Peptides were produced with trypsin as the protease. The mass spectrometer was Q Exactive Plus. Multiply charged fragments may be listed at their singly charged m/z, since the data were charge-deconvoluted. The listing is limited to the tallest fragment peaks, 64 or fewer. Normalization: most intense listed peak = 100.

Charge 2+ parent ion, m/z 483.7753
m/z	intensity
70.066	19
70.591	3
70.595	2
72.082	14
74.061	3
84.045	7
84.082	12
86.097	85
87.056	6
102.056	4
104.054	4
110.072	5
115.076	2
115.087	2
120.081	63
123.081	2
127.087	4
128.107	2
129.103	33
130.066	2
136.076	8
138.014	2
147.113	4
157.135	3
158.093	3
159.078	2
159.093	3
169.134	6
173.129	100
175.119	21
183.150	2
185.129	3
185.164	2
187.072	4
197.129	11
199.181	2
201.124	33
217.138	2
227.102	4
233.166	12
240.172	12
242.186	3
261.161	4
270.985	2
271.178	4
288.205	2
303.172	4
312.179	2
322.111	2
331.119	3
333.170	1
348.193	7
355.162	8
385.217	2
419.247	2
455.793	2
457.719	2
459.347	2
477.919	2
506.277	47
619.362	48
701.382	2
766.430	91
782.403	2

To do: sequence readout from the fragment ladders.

The precursor, m/z 483.7753 with charge state 2+, has neutral mass 965.536 Da.

With water plus a proton (19.018) as the starting point, the y ladder from the C-terminus reads:
y1 175.119: +156.101 = R
y2 288.205: +113.086 = L/I
y3 419.247: +131.042 = M
y4 506.277: +87.030 = S
y5 619.362: +113.085 = L/I
y6 766.430: +147.068 = F
Last y -> MH+ (whole peptide): 200.11 = possibly L/I + S, or T + V (order not shown)

Take a proton (1.007) as the start and read the b series from the N-terminus:
b2 201.124: +200.117 = possibly L/I + S, or T + V (order not shown)
b3 348.193: +147.069 = F

These steps get as far as (200.117 Da)FLSMLR, leaving the gaps open. Leu and Ile weigh the same, so both are written L.

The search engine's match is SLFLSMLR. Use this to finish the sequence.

Gap 200.117 -> SL (200.116)
The whole peptide comes to 965.537 Da, against 965.536 measured.

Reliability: confident, 99%
Annotation: imm(L/I) at 86.097 | imm(M) at 104.054 | imm(F) at 120.081 | y1-NH3+ at 158.093 | a2+ at 173.129 | y1+ at 175.119 | b2+ at 201.124 | int. LF-CO at 233.166 | int. LF at 261.161 | y2-NH3+ at 271.178 | y2+ at 288.205 | b3+ at 348.193 | y3+ at 419.247 | y4+ at 506.277 | y5+ at 619.362 | y6+ at 766.430